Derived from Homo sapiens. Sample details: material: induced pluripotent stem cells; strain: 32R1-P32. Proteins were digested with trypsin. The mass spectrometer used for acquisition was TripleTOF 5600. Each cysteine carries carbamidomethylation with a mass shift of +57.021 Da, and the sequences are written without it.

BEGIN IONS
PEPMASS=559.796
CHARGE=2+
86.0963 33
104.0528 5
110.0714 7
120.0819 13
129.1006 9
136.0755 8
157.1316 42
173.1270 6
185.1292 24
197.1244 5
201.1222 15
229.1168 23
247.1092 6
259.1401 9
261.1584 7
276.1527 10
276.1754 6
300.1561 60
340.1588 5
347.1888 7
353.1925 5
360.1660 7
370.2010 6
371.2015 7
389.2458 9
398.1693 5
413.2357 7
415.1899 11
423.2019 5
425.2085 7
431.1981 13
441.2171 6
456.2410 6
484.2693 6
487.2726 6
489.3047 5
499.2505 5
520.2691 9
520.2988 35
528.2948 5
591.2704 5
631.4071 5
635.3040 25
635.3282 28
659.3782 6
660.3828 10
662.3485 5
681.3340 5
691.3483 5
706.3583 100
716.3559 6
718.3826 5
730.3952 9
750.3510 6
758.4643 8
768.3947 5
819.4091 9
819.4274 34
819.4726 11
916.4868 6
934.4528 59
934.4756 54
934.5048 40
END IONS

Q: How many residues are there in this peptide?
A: Length: 10 residues.

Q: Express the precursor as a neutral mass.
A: Multiplying (m/z − 1.00728) by 2 gives a neutral mass of 1117.577 Da.

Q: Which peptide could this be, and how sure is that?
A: ALDLADMITR (prob. 99%)

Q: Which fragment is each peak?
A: imm. L/I = 86.0963 | imm. M = 104.0528 | a2 = 157.1316 | b2 = 185.1292 | int LD-CO = 201.1222 | int LD = 229.1168 | y2-NH3 = 259.1401 | b3 = 300.1561 | y3 = 389.2458 | b4 = 413.2357 | int LADM = 431.1981 | b5 = 484.2693 | y4 = 520.2988 | y5 = 635.3282 | y6 = 706.3583 | y7 = 819.4274 | y8 = 934.4756

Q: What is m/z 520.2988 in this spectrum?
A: Assignment for m/z 520.2988: y4, i.e. the last 4 residues (MITR), charge 1+.

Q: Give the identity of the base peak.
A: For m/z 706.3583, the assignment is y6: the last 6 residues (ADMITR), charge 1+.

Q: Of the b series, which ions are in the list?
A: b2, b3, b4 and b5.

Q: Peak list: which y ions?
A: y3, y4, y5, y6, y7 and y8.